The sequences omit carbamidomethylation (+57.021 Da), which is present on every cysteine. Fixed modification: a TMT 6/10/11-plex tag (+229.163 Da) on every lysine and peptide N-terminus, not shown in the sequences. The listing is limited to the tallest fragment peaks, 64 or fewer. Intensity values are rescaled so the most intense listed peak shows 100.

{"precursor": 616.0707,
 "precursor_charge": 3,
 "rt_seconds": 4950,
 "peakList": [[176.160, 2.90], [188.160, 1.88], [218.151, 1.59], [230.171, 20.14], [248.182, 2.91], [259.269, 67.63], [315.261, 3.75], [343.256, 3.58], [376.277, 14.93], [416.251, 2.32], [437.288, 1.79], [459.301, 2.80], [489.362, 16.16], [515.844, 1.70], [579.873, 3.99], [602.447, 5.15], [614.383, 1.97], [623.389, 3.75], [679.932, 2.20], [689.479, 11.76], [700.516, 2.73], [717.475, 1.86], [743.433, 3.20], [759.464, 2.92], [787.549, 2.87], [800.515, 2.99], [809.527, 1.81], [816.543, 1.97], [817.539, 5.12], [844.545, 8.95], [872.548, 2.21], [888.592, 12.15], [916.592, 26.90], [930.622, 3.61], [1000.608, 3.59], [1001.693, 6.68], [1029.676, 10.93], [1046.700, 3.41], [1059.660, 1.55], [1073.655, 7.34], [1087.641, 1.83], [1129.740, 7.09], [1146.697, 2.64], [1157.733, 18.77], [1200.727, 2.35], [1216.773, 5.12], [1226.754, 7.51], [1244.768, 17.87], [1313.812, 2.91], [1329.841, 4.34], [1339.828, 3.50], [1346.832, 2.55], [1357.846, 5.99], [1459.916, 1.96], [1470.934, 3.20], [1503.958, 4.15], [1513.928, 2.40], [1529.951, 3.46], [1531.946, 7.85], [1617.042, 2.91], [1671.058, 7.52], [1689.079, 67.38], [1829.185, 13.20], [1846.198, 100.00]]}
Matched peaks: tag ion 230.171; a(1) 315.261; b(1) 343.256; y(1) 376.277; y(2) 489.362; y(3) 602.447; y(4) 689.479; b(2) 700.516; b(3) 787.549; y(5)-NH3 800.515; y(5) 817.539; a(4) 888.592; b(4) 916.592; y(6) 930.622; b(5) 1029.676; y(7) 1059.660; a(6) 1129.740; y(8) 1146.697; b(6) 1157.733; a(7) 1216.773; b(7)-H2O 1226.754; b(7) 1244.768; b(8) 1357.846; b(9) 1470.934; y(9) 1503.958; precursor 1846.198
Proposed sequence: IKSELQSLLK (confident, 99%)
Modified residues: only the fixed ones
Chemical formula: C76[13C]12H155N16[15N]3O22
Theoretical neutral mass: 1845.1908 Da
Intensity explained: 54%
Bond coverage: 9 of 9
Protein: Chaperone protein HtpG (htpG, P46208)
Location: 361-370
Protein's organism: Bacillus subtilis
Residues whose order the peaks leave open: none

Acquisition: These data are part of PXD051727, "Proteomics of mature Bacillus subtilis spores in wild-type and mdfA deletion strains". Taxonomy: Bacillus subtilis PY79. Conditions of this sample: strain: PY79; material: mature spores; extract: high pH reversed-phase peptide fraction; fraction: 7. enzyme=trypsin. MS instrument: Orbitrap Fusion.